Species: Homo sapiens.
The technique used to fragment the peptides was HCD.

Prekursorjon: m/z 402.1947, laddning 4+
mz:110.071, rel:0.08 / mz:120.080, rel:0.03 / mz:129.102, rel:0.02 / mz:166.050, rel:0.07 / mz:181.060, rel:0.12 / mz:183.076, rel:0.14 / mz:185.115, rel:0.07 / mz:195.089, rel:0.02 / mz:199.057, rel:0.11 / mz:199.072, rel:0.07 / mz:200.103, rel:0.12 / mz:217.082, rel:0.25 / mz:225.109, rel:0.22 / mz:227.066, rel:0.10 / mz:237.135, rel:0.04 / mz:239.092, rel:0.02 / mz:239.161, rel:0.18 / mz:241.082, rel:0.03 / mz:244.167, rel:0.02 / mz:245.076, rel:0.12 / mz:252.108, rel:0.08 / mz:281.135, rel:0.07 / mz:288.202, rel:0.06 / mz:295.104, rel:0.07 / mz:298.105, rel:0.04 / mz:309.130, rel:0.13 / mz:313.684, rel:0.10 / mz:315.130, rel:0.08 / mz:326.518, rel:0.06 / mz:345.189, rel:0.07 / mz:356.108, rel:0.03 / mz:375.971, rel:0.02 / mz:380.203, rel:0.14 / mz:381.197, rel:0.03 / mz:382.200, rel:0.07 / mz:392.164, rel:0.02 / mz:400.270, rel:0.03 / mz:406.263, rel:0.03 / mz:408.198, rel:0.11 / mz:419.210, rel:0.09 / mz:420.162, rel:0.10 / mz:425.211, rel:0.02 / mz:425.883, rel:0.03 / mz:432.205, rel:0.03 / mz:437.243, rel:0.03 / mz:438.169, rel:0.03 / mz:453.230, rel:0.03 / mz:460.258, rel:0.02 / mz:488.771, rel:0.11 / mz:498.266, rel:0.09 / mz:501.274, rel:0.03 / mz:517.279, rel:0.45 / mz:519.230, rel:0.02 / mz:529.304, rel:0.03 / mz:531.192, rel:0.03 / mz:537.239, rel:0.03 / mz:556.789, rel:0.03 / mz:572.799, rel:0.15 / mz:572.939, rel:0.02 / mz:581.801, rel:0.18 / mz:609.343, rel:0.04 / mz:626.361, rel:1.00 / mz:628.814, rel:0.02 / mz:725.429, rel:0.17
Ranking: {"AQDEEGGGHVPERPK": "secure"}
Mods: none; Formula: C66H104N22O25; Calculated monoisotopic mass: 1604.7543 Da; Mass error: -2.9 ppm; Matched intensity: 61%; Protein: Lymphocyte-specific protein 1 (LSP1, P33241); Precursor neutral mass: 1604.750 Da
Matched peaks: 110.07 = immonium H, 129.10 = y1-H2O, 183.08 = b2-NH3, 195.09 = internal GH, 200.10 = b2, 217.08 = internal DE-CO, 227.07 = internal DE-H2O, 237.14 = internal HV, 244.17 = y2, 245.08 = internal DE, 252.11 = internal GGH, 298.11 = b3-NH3, 309.13 = internal GGGH, 313.68 = y5²⁺, 315.13 = b3, 345.19 = y10³⁺, 400.27 = y3, 460.26 = y8²⁺, 488.77 = y9²⁺, 517.28 = y10²⁺, 529.30 = y4, 572.80 = y11-H2O²⁺, 581.80 = y11²⁺, 626.36 = y5, 725.43 = y6